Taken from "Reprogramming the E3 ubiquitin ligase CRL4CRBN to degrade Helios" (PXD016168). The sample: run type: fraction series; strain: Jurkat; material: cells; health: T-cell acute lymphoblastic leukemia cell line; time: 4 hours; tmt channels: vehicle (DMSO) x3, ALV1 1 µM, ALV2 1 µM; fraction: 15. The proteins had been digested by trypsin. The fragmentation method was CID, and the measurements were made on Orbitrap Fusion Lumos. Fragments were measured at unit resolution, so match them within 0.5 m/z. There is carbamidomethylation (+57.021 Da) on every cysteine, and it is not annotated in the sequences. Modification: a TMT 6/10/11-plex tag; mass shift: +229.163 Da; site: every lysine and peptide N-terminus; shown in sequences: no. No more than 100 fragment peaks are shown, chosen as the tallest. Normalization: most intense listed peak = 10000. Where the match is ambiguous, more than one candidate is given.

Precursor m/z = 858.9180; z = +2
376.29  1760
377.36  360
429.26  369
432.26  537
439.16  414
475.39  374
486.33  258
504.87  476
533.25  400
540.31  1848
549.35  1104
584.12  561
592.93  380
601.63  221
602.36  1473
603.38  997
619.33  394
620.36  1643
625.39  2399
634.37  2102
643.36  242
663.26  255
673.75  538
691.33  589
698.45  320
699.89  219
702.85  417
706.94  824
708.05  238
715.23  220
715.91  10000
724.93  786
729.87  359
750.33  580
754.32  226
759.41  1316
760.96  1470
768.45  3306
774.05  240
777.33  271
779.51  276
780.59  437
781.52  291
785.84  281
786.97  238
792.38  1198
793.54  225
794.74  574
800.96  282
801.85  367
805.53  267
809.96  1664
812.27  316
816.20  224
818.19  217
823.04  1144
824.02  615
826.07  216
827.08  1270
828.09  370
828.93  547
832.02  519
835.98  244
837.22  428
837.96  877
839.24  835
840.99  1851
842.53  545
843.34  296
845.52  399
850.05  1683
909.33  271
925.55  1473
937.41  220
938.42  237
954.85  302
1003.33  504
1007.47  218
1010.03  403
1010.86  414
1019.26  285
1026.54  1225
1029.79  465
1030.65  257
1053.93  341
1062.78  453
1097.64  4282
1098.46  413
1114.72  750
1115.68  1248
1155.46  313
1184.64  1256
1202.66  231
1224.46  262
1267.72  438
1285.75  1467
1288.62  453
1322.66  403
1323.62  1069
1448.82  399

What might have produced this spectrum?
AQGPDGGLTASTYSY (confidence 99%)

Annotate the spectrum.
429.26 [b2]; 432.26 [y3]; 486.33 [b3]; 533.25 [y4]; 602.36 [y5-H2O]; 620.36 [y5]; 691.33 [y6]; 698.45 [b5]; 792.38 [y7]; 793.54 [y7 isotope]; 850.05 [prec-H2O^2]; 925.55 [b8]; 1026.54 [b9]; 1097.64 [b10]; 1098.46 [b10 isotope]; 1184.64 [b11]; 1267.72 [b12-H2O]; 1285.75 [b12]; 1288.62 [y13]; 1448.82 [b13]